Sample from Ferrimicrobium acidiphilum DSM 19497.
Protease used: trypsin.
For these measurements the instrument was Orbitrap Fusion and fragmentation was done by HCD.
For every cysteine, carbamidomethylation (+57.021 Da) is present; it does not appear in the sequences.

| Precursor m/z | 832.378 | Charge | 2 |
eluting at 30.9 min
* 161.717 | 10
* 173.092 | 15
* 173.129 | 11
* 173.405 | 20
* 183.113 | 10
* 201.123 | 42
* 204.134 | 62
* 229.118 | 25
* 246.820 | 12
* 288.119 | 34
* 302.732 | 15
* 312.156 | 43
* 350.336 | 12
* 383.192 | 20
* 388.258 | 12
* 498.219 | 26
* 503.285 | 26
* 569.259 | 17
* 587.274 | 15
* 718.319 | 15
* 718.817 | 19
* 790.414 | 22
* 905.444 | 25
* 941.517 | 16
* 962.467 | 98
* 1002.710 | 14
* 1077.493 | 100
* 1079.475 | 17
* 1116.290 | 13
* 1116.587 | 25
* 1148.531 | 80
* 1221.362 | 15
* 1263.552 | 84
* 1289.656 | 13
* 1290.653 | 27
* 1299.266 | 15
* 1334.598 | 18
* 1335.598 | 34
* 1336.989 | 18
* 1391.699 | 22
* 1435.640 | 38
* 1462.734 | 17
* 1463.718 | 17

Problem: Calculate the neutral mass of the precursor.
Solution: 1662.741 Da, from (m/z − 1.00728) × 2.

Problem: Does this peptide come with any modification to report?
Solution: Yes: deamidation on N7 and deamidation on N9.

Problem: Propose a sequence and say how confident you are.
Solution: EVTADAN[+0.9840]GN[+0.9840]GMVDAIGK (confidence 0.99)

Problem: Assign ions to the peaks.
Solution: 1077.493: y11, 962.467: y10, 1263.552: y13, 1148.531: y12, 204.134: y2, 312.156: b3-H2O, 201.123: a2, 1435.640: y15, 288.119: int TAD, 503.285: y5, 498.219: b5-H2O, 905.444: y9, 229.118: b2, 790.414: y8, 383.192: b4-H2O, 718.817: y15++ M+1, 1334.598: y14, 569.259: b6-H2O, 718.319: y15++, 173.092: int TA, 587.274: b6, 388.258: y4